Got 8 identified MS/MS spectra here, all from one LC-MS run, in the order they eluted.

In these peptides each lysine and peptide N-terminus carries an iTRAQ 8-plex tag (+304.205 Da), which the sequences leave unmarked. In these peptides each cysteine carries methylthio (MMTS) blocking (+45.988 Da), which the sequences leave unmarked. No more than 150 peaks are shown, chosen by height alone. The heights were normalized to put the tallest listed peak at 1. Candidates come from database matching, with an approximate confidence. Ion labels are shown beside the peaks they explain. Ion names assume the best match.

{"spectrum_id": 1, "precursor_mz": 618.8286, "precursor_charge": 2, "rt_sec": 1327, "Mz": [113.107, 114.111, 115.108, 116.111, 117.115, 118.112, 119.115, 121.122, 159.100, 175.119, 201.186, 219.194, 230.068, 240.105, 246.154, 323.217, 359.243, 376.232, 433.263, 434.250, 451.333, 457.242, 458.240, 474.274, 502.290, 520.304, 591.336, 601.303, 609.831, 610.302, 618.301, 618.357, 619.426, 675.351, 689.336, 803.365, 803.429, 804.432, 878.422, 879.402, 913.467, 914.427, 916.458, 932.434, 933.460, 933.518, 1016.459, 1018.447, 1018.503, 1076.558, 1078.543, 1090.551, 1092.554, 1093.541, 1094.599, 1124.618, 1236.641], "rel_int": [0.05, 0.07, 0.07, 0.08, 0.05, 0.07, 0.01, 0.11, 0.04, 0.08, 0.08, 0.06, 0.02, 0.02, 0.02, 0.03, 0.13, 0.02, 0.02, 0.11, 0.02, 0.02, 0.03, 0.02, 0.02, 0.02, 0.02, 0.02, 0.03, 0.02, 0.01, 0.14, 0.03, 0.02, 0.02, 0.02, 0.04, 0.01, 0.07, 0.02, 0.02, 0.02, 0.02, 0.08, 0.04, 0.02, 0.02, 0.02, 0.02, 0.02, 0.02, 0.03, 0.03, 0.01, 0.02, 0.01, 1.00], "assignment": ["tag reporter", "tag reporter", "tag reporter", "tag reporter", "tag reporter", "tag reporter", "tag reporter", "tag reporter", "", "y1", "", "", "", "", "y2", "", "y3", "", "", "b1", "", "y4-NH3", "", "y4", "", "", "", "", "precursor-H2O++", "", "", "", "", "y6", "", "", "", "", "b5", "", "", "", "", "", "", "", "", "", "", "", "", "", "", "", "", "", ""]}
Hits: {"EQSNDIAR": "99%"}
Organism: Homo sapiens

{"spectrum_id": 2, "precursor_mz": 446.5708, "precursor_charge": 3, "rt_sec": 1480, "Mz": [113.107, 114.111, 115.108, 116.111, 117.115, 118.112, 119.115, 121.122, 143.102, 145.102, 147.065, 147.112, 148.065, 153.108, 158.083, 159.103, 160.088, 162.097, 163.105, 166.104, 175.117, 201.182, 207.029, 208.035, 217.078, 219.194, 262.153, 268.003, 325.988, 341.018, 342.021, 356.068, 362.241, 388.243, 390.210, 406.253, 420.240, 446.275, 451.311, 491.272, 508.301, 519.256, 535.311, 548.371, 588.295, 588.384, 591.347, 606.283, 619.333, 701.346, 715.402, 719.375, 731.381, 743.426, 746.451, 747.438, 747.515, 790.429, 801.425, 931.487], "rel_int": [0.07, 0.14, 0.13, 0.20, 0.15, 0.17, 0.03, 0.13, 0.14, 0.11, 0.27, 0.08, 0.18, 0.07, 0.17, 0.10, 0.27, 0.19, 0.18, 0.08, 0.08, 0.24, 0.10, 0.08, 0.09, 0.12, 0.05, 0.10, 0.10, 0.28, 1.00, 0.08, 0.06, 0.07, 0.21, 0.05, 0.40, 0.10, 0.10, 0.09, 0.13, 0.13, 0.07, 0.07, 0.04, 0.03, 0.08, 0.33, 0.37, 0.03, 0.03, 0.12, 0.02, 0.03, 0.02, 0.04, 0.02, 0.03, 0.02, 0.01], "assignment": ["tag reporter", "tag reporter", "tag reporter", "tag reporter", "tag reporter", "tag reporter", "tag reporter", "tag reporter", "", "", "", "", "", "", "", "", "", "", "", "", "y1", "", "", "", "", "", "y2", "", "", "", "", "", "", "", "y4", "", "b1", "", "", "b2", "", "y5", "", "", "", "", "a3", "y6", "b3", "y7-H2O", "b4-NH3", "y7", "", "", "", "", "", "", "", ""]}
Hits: {"DAQISEGASR": "99%"}
Organism: Homo sapiens

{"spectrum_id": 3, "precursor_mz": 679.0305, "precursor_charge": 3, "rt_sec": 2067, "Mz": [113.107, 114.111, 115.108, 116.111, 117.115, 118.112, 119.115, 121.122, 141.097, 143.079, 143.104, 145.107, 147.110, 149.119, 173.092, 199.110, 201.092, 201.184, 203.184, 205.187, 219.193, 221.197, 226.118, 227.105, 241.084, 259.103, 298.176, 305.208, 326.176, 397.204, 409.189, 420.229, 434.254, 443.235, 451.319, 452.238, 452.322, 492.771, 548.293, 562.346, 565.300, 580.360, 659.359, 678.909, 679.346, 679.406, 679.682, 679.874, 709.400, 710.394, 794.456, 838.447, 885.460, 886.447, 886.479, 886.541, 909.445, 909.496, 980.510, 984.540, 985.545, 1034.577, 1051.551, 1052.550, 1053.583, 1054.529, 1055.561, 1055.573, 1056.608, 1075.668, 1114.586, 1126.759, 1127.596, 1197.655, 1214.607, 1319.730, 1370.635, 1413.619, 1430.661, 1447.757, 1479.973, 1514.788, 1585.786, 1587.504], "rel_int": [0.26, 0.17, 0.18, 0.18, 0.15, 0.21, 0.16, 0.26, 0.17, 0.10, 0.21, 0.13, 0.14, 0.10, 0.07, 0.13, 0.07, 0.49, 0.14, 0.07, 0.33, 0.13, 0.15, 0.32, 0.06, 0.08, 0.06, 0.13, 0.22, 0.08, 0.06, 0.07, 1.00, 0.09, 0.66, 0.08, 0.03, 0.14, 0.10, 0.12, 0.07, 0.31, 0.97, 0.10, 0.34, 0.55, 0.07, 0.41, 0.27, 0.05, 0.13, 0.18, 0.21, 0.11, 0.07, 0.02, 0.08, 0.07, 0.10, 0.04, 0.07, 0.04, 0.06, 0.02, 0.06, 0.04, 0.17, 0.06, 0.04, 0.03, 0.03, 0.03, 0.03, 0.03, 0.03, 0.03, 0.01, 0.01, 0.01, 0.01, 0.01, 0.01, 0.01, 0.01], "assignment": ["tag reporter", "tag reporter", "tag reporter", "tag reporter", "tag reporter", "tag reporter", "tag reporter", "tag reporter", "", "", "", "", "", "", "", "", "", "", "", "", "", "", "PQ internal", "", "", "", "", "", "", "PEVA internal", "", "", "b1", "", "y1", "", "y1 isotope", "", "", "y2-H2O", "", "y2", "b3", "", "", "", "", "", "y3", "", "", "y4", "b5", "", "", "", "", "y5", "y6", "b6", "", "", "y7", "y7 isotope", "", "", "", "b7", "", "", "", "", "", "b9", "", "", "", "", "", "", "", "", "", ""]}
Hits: {"EPQPEVAAAEEEK": "99%"}
Organism: Homo sapiens

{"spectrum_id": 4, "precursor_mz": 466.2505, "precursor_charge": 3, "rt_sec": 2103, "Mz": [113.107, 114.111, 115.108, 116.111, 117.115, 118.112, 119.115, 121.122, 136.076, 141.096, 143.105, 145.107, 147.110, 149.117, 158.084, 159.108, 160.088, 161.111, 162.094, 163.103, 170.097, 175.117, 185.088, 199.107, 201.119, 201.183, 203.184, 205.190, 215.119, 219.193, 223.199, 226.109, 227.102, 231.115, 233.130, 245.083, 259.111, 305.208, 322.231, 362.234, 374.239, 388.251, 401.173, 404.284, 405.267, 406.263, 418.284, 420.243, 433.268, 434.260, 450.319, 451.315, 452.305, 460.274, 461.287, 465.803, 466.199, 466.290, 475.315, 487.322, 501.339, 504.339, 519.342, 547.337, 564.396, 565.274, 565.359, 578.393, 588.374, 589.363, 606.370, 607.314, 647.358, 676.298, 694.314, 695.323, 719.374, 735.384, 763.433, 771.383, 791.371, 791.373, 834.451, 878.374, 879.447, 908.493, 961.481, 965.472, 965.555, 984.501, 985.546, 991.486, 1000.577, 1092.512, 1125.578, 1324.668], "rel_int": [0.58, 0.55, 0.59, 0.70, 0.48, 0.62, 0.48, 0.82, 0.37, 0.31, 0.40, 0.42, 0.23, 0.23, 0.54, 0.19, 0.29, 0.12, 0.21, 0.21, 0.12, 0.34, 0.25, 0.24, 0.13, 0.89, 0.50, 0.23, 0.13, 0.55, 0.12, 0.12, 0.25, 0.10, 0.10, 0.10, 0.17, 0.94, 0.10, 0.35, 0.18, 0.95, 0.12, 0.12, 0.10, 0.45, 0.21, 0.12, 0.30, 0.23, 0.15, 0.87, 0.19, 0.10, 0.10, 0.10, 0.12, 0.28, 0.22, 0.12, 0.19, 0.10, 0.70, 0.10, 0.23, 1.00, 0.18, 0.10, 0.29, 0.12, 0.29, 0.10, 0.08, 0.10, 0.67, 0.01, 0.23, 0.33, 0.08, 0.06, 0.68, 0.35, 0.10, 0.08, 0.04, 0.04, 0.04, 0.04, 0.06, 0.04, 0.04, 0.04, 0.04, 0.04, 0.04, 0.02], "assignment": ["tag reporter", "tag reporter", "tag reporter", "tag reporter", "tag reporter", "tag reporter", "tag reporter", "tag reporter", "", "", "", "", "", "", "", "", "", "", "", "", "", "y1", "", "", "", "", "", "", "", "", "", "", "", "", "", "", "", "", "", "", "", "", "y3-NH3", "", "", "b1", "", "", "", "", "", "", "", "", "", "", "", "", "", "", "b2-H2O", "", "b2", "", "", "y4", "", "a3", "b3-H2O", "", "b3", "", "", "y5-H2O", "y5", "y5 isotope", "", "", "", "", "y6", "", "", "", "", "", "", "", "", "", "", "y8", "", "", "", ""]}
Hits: {"TLSPEFNER": "99%"}
Organism: Homo sapiens

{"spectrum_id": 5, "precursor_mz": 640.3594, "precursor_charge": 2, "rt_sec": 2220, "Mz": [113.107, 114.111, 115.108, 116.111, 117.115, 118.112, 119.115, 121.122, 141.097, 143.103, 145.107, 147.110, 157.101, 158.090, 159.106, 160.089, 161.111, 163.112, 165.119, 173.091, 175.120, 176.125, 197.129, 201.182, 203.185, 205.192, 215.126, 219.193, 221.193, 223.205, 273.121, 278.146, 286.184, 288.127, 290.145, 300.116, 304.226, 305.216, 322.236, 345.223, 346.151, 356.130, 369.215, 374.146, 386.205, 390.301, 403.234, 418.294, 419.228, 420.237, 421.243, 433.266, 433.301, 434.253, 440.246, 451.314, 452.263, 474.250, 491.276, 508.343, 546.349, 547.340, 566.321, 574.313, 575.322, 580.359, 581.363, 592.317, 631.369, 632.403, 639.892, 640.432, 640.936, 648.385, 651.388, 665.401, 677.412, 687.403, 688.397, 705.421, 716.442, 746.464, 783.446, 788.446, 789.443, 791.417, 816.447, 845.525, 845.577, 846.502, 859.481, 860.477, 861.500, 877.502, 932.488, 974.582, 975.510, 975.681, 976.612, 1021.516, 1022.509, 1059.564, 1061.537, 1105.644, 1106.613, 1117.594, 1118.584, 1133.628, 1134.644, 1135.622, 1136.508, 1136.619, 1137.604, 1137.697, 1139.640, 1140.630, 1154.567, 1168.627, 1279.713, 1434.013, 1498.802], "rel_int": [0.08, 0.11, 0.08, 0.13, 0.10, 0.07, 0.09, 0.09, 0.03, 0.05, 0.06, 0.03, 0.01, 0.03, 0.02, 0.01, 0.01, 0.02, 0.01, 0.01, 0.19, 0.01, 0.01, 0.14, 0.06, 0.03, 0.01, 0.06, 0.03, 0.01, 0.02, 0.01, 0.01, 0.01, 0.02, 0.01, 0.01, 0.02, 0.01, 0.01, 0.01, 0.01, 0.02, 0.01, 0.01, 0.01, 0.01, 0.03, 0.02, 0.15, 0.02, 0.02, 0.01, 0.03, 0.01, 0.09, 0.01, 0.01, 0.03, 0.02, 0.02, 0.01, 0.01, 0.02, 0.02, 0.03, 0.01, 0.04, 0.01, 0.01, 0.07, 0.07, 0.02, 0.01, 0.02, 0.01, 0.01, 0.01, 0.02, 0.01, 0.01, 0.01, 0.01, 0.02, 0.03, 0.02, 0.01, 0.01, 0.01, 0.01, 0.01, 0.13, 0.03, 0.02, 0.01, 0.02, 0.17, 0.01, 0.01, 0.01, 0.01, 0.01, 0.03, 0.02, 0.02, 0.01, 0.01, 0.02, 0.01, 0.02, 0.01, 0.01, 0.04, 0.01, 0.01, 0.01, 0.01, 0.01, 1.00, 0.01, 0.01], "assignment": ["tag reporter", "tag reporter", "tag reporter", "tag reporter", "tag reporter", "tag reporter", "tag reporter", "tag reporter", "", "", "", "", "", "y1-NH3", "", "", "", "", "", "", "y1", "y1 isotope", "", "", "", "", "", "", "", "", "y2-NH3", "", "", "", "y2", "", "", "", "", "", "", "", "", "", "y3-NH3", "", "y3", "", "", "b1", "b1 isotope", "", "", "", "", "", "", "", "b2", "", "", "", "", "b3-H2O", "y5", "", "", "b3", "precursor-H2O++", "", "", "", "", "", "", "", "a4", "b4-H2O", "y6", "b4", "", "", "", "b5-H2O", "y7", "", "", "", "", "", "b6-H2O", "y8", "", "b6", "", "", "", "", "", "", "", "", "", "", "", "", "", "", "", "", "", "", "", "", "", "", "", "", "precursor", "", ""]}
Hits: {"DATLTALDR": "99%"}
Organism: Homo sapiens

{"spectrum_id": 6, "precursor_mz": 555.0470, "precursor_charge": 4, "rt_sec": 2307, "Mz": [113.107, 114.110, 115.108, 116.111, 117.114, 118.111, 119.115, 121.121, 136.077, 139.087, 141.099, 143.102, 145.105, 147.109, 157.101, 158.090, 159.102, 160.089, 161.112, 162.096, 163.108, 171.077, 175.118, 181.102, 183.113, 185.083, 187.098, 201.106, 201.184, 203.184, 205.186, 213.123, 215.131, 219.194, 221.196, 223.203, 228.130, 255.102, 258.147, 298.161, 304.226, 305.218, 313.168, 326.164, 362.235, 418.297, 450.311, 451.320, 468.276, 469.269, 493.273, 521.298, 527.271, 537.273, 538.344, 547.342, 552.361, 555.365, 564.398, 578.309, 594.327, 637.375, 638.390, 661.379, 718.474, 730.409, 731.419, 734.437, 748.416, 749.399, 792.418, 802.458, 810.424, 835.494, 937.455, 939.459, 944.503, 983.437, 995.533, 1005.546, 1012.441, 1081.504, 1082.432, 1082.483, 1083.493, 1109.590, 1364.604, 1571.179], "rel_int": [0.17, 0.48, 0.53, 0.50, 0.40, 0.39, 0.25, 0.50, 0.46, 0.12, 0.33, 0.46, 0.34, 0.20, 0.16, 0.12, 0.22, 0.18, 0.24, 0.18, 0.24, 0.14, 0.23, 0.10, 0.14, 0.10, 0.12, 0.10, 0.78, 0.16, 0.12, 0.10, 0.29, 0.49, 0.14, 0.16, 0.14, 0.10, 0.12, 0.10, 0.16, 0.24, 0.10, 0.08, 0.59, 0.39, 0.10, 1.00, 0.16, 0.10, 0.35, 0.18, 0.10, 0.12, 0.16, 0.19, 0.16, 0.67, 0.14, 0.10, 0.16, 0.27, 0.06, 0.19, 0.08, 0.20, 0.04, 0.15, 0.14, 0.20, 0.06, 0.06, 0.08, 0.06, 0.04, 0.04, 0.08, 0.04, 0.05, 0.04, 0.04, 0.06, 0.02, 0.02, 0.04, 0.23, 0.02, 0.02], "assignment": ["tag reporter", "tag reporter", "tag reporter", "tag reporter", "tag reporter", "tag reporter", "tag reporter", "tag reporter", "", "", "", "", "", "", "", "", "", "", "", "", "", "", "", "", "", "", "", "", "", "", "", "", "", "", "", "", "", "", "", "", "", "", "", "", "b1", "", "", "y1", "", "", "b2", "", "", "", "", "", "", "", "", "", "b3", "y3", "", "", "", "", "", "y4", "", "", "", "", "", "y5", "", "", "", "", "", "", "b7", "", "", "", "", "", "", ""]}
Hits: {"GMTSESDSIGLTPGEK": "90%"}
Organism: Homo sapiens

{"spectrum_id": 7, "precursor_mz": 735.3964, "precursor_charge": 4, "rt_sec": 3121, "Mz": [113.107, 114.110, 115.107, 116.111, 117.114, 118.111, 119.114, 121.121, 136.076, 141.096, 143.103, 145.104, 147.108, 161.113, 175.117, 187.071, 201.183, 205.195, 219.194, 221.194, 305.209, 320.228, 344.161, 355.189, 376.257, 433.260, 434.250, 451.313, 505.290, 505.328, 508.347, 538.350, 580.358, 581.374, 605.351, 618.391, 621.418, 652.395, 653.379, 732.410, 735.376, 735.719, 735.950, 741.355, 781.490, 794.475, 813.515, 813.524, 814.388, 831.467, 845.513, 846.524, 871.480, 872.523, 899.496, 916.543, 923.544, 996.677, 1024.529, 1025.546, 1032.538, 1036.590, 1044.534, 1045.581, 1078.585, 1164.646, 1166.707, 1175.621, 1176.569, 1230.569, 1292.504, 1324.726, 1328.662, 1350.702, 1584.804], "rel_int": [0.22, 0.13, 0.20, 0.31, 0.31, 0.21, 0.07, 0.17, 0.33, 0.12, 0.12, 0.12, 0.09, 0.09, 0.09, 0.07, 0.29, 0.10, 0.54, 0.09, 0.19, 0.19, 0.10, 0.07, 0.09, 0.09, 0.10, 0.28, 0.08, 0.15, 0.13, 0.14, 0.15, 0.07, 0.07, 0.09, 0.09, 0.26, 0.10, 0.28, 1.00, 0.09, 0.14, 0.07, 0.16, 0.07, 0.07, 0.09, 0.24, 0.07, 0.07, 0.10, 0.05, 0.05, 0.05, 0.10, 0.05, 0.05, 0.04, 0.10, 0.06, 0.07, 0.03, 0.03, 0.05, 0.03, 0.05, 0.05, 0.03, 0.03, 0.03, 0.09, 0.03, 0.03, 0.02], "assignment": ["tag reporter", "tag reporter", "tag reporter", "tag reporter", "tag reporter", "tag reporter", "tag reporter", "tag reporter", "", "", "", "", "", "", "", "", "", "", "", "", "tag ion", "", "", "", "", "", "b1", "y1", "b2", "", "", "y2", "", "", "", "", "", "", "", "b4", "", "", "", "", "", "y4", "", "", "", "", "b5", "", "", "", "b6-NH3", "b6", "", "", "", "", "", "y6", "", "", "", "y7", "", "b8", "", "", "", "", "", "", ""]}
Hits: {"EALNLAQMQEQTLQLEQQSK": "99%"}
Organism: Homo sapiens

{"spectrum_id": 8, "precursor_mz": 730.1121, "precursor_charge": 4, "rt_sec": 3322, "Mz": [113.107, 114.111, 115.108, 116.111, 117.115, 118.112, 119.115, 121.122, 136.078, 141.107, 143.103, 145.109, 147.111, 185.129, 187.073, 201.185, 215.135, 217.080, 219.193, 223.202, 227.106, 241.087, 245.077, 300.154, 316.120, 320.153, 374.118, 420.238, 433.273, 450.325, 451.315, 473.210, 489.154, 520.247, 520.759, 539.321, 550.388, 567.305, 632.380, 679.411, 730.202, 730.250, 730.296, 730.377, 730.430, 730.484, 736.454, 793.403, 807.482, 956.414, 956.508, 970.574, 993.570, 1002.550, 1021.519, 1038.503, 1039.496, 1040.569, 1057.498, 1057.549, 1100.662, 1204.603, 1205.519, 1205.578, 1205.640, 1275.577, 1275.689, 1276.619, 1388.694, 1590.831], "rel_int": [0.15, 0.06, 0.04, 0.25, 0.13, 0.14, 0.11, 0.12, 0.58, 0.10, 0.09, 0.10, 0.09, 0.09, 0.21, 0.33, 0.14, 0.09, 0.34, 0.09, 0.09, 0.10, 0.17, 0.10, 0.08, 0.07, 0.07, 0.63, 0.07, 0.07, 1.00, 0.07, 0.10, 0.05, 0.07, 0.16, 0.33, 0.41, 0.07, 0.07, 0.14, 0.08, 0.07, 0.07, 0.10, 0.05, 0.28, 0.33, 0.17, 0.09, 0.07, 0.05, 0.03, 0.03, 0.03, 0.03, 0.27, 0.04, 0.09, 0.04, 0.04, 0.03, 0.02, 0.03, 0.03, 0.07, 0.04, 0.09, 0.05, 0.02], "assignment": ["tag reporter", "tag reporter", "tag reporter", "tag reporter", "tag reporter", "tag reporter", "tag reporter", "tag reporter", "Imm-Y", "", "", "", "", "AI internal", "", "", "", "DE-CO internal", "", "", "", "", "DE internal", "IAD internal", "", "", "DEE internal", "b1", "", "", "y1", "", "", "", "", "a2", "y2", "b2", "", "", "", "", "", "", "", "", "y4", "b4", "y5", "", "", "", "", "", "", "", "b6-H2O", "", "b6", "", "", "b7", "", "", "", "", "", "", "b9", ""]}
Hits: {"DFPEYTFAIADEEDYAGEVK": "99%"}
Organism: Homo sapiens

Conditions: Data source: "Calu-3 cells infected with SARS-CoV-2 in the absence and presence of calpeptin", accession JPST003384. The biological source of the sample is Homo sapiens. Sample details: strain: Calu-3; material: cells. Proteins were proteolysed with trypsin. The instrument was TripleTOF 5600.